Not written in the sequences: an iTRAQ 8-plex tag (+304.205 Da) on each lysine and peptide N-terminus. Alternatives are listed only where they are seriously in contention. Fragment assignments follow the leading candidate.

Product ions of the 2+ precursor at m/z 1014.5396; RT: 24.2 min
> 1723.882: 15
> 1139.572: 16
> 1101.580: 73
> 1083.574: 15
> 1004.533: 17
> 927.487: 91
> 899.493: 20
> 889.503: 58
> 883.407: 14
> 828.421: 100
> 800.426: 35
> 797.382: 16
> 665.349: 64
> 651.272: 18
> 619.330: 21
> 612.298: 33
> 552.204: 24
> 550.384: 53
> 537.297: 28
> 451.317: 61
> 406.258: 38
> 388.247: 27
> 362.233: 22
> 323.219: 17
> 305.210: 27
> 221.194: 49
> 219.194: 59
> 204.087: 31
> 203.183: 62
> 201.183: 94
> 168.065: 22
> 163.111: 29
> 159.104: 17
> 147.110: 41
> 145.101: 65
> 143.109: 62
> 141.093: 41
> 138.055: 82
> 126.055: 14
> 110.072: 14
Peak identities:
- y1, 451.317
- y2, 550.384
- y5, 889.503
- y6, 1004.533
- y7, 1101.580
- b1, 406.258
- b2, 537.297
- b4, 828.421
- b5, 927.487
- b7, 1139.572
- y7-H2O, 1083.574
- a4, 800.426
- a5, 899.493
- int(PN[+0.9840]SHD), 552.204
- int(PN[+0.9840]SHDV), 651.272
- immonium H, 110.072
- whole tag, 305.210
Proposed peptide: TMQYVPN[+0.9840]SHDVK
ID confidence: 99%
Other candidates: -
PTMs: deamidation on N7 | Chemical formula: C75[13C]14H142N22[15N]2O27S | Explained intensity: 43% | Backbone bonds with an ion: 8 of 11 | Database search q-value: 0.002 | Neutral mass: 2027.065 Da | Residues whose order the peaks leave open: Q3-Y4, S8-D10

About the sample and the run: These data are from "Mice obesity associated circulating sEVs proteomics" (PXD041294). The sample: organism: Mus musculus; strain: C57BL/6; material: circulating small extracellular vesicles from blood; extract: ultracentrifugation-purified small extracellular vesicles, tryptic peptides; diet: control diet and high fat diet samples mixed (iTRAQ). Proteins were digested with trypsin. The peptides were measured on Q Exactive.